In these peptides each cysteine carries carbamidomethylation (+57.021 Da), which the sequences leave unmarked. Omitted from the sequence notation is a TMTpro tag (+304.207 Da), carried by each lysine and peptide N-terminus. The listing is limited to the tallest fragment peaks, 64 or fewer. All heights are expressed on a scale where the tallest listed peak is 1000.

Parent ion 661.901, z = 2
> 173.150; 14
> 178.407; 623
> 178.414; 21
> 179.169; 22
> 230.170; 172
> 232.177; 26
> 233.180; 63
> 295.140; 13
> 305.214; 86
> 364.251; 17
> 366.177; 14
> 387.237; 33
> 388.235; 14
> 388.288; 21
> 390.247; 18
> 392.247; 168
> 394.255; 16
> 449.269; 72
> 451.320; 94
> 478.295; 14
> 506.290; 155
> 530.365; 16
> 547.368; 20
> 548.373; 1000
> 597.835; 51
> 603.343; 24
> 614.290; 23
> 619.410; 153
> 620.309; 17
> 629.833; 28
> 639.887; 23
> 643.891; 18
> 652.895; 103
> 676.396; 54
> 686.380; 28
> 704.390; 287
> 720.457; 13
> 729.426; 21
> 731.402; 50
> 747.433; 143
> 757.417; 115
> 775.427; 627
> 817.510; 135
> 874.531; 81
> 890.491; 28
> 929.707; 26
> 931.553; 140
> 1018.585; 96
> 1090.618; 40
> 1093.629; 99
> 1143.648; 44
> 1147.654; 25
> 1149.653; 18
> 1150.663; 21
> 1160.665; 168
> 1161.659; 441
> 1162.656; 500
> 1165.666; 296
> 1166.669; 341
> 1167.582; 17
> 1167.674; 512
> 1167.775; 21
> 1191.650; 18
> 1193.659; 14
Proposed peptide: SGGPTAPK
Estimated confidence: very strong
Alternative assignments: none in contention
PTMs: only the fixed ones; Theoretical neutral mass: 1321.7851 Da; Intensity explained: 47%; Backbone bonds with an ion: 7 of 7; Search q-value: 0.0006
Annotated peaks: 305.214 tag ion; 364.251 a(1); 392.247 b(1); 449.269 b(2); 451.320 y(1); 478.295 a(3); 506.290 b(3); 530.365 y(2)-H2O; 548.373 y(2); 603.343 b(4); 619.410 y(3); 652.895 parent-H2O²⁺; 676.396 a(5); 686.380 b(5)-H2O; 704.390 b(5); 720.457 y(4); 747.433 a(6); 757.417 b(6)-H2O; 775.427 b(6); 817.510 y(5); 874.531 y(6); 931.553 y(7)

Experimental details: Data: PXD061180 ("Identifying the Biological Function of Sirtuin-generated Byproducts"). Sample from Homo sapiens. The sample: strain: HCT116; material: cell lysate; extract: soluble fraction after 48-58 °C heat gradient; multiplexed treatments: water control, O-acetyl-ADP-ribose, ADP-ribose, nicotinamide, NAD, AMP (1 mM each). Digestion: trypsin. Which instrument and fragmentation? Orbitrap Fusion Lumos and HCD.